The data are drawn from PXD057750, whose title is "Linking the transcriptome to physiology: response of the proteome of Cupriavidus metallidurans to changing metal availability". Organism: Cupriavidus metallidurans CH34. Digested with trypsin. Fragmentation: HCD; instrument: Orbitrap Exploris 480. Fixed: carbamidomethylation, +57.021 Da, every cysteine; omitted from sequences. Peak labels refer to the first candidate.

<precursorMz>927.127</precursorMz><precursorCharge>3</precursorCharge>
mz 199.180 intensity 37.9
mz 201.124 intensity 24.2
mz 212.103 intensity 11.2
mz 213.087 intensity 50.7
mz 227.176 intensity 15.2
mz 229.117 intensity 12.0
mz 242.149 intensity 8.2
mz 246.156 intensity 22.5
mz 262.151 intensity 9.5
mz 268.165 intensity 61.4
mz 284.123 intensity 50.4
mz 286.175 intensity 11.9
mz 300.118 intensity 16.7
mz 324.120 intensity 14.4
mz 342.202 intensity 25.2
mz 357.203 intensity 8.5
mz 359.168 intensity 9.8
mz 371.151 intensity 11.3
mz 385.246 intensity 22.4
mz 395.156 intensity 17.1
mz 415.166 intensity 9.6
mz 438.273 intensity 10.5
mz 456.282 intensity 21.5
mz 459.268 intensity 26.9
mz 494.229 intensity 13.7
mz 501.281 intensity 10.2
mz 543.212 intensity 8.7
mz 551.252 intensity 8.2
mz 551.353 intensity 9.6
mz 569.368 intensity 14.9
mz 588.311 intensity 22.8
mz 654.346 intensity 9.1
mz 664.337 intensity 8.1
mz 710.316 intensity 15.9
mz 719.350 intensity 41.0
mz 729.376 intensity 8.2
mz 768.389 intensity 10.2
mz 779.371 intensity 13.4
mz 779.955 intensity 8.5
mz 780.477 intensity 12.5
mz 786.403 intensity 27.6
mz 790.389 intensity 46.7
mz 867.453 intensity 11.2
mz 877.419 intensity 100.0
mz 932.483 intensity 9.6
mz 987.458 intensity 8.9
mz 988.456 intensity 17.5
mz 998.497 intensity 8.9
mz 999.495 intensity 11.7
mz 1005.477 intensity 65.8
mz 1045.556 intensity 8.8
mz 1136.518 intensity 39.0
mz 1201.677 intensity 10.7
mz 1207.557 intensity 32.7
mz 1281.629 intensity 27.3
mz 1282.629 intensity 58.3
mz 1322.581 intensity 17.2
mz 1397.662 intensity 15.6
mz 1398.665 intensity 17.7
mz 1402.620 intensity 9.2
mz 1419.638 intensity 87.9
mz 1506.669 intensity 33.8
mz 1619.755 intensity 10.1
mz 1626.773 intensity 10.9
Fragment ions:
201.124,internal LS
213.087,internal PD
242.149,internal LQ
246.156,y2
268.165,b3-H2O
284.123,internal PDA
286.175,b3
300.118,internal SPD
385.246,b4
415.166,internal PDAM
438.273,b5-H2O
456.282,b5
459.268,y4
551.353,b6-H2O
569.368,b6
588.311,y5
710.316,y13 2+
719.350,y6
790.389,y7
877.419,y8
987.458,y9-H2O
988.456,y9-NH3
1005.477,y9
1136.518,y10
1207.557,y11
1322.581,y12
1402.620,y13-NH3
1419.638,y13
1506.669,y14
1619.755,y15
First choice: ATLVALQTFGSALSPDAMQSAMENVAR
Confidence in the match: near certain
Modified residues: none | Elemental formula: C118H195N33O40S2 | Share of listed intensity explained: 64% | Bond coverage: 17 of 26 | Protein match: Uncharacterized protein (Rmet_0079, Q1LSB1) | Organism: Cupriavidus metallidurans | Measured neutral mass: 2778.359 Da